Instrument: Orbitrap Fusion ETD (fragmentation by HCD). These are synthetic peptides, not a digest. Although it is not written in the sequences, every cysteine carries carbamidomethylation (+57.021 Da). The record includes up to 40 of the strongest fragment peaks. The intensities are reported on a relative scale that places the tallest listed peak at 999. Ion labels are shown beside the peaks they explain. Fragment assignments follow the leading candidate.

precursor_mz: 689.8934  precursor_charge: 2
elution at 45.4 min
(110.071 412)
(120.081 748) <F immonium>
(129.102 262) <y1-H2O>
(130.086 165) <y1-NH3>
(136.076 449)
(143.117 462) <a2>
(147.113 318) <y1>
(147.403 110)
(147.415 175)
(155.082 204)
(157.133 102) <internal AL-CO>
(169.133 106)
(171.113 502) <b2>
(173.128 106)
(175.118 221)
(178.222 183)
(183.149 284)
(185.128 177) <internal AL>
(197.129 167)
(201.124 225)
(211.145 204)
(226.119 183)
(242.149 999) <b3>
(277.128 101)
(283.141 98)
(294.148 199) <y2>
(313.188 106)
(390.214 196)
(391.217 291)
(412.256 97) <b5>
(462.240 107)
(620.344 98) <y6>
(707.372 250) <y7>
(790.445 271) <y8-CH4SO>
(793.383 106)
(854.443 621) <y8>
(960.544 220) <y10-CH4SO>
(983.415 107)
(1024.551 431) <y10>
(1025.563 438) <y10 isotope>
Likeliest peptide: AVALGIFSGGIVM(+15.99)K
Assignment confidence: very high, 99%
Could also be: none found
Mods: oxidation on M13; Formula: C63H107N15O17S; Mass error: +2.3 ppm; Intensity explained: 61%; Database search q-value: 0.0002; Neutral mass: 1377.772 Da; Termini: one end was not made by the enzyme; Residues the ladder does not order: A1-V2, G9-V12